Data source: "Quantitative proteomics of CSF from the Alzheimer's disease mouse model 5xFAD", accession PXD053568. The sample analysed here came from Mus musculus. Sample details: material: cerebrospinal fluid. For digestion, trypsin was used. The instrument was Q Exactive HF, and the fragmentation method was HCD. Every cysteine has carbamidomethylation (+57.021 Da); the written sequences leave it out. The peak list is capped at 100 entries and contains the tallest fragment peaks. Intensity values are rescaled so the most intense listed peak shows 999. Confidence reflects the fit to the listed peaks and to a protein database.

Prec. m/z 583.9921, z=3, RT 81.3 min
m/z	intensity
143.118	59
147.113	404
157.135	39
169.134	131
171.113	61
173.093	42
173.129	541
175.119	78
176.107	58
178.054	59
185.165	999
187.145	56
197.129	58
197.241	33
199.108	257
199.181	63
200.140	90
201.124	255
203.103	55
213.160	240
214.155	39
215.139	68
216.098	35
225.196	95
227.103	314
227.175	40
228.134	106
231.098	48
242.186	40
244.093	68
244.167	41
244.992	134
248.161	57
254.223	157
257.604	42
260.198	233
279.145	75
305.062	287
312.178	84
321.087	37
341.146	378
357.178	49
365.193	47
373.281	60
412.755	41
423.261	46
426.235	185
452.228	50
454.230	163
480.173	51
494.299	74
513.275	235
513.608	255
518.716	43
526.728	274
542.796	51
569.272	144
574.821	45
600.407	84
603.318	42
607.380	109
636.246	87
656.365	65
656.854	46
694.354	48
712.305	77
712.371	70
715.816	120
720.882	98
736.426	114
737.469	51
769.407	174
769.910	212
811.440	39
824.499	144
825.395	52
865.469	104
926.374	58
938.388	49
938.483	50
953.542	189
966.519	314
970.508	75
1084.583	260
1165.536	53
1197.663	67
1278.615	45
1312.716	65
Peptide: VIPENIMESHNIILK (very high)
PTMs: none
Molecular formula: C78H132N20O23S
Calculated monoisotopic mass: 1748.9495 Da
Mass error: +2.8 ppm
Matched intensity: 44%
Bonds covered: 12 of 14
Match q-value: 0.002
Protein: Complement factor H (Cfh, P06909)
Protein's organism: Mus musculus
Precursor neutral mass: 1748.954 Da
Cleavage: one end was not made by the enzyme
Stretches of unproven order: V1-I2, N11-I12
Fragment annotation:
mz,ion
147.113,y1
185.165,a2
187.145,y3^2+
213.160,b2
242.186,y2-H2O
260.198,y2
341.146,internal PEN
357.178,internal ENI
365.193,internal HNI
373.281,y3
412.755,y7^2+
452.228,internal SHNI
454.230,internal IPEN
513.275,y13^3+
513.608,y13^3+ iso1
542.796,y9^2+
600.407,y5
656.365,y11^2+
712.371,y12-NH3^2+
720.882,y12^2+
737.469,y6
769.407,y13^2+
769.910,y13^2+ iso1
824.499,y7
953.542,y8
1084.583,y9
1197.663,y10